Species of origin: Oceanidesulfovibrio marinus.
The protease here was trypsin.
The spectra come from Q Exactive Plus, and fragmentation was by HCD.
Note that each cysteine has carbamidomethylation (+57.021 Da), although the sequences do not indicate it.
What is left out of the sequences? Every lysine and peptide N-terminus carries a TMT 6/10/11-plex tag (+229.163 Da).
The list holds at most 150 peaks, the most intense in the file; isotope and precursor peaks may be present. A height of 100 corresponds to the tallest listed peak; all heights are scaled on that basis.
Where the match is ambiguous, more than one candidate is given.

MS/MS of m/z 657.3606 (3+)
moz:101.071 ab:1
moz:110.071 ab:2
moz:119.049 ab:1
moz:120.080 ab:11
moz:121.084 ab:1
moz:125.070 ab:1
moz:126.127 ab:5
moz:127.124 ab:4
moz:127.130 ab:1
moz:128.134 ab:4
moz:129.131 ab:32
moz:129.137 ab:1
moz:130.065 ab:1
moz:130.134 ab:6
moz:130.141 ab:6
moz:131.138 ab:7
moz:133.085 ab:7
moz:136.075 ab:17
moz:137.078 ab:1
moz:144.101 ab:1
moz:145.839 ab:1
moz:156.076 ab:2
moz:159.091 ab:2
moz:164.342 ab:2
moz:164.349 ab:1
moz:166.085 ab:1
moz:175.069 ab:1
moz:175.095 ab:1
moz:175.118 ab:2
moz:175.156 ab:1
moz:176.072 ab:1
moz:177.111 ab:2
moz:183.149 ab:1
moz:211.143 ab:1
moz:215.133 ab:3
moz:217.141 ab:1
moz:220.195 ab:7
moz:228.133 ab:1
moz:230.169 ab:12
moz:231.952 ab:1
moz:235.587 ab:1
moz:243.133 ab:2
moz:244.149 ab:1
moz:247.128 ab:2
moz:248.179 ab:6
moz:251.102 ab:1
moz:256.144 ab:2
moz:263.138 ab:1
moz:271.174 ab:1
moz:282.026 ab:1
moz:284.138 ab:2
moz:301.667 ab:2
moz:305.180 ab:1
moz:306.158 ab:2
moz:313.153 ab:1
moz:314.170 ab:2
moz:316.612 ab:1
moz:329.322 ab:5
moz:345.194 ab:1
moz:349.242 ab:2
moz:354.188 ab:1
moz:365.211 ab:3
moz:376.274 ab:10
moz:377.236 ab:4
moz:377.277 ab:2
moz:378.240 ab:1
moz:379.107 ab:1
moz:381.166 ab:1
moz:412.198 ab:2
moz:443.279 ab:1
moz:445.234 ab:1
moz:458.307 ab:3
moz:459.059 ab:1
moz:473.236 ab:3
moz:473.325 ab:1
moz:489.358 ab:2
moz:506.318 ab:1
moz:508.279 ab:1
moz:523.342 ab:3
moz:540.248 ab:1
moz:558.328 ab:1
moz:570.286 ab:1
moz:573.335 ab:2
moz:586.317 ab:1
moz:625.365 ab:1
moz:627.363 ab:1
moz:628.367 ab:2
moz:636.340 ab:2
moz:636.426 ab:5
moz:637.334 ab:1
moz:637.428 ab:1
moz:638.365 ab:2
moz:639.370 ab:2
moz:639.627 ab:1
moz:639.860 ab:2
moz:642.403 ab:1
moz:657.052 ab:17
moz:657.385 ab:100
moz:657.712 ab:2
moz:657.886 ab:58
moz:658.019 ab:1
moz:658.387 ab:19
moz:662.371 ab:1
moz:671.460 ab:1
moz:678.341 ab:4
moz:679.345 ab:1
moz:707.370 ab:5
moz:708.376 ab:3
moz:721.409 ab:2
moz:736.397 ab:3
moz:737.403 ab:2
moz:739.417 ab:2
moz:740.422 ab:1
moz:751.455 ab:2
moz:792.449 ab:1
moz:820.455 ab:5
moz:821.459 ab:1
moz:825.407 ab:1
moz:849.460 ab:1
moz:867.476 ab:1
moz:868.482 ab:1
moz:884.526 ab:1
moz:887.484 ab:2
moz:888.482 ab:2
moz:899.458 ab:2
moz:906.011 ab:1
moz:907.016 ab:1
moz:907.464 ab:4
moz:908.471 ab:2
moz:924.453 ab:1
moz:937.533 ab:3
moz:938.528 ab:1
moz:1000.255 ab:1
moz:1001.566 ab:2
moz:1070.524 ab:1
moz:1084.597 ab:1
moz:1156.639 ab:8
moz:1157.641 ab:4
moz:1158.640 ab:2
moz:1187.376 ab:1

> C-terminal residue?
K (lysine).

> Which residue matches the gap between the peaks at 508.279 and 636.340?
The gap is 128.061, which matches glutamine (Q), residue mass 128.059.

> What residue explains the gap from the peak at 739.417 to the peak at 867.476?
Between the peaks lies a gap of 128.059, matching glutamine (Q), for which the residue mass is 128.059.

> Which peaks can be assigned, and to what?
376.27 = y1, 523.34 = y2, 638.37 = y3, 739.42 = y4, 867.48 = y5, 508.28 = b2, 636.34 = b3, 707.37 = b4, 820.46 = b5, 506.32 = y2-NH3, 721.41 = y4-H2O, 849.46 = y5-H2O, 412.20 = PWQ internal, 101.07 = Q immonium, 120.08 = F immonium, 159.09 = W immonium, 230.17 = cleaved tag, 126.13 = reporter, 127.12 = reporter, 127.13 = reporter, 128.13 = reporter, 129.13 = reporter, 129.14 = reporter, 130.13 = reporter, 130.14 = reporter, 131.14 = reporter, 121.08 = F immonium isotope, 377.28 = y1 isotope, 708.38 = b4 isotope, 740.42 = y4 isotope, 821.46 = b5 isotope, 868.48 = y5 isotope

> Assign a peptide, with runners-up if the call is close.
MFQALPWQTDFK
Probability correct: 0.98